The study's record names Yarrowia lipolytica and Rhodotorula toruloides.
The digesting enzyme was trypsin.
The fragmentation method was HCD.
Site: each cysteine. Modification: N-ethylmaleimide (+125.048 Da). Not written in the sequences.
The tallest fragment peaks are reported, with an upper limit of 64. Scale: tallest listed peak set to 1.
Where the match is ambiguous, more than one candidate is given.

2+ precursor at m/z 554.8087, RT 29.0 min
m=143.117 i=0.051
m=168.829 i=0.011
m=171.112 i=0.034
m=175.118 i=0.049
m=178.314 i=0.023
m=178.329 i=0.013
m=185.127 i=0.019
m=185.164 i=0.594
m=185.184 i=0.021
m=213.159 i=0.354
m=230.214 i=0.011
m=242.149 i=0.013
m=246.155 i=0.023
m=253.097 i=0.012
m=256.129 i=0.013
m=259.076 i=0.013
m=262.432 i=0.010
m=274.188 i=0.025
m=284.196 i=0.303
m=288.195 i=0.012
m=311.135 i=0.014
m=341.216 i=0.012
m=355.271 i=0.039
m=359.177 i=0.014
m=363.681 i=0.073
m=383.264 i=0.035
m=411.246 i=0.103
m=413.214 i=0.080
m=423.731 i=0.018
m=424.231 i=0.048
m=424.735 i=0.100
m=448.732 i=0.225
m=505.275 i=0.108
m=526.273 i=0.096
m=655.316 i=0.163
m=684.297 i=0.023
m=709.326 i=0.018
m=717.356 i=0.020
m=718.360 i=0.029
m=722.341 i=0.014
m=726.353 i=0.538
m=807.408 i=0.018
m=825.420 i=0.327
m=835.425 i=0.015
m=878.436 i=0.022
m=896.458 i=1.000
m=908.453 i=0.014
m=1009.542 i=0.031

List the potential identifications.
1. VIAVAEDHVR: firm, 99%

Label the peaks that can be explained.
896.458 (y8) | 185.164 (a2) | 726.353 (y6) | 213.159 (b2) | 825.420 (y7) | 284.196 (b3) | 448.732 (y8(2+)) | 655.316 (y5) | 505.275 (y9(2+)) | 411.246 (y3) | 526.273 (y4) | 413.214 (y7(2+)) | 363.681 (y6(2+)) | 143.117 (int(AV-CO)) | 175.118 (y1) | 355.271 (a4) | 383.264 (b4) | 171.112 (int(AV)) | 1009.542 (y9) | 274.188 (y2) | 185.127 (int(IA)) | 807.408 (y7-H2O) | 709.326 (y6-NH3) | 835.425 (b8) | 242.149 (int(AVA))

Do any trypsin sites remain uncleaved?
The peptide contains none.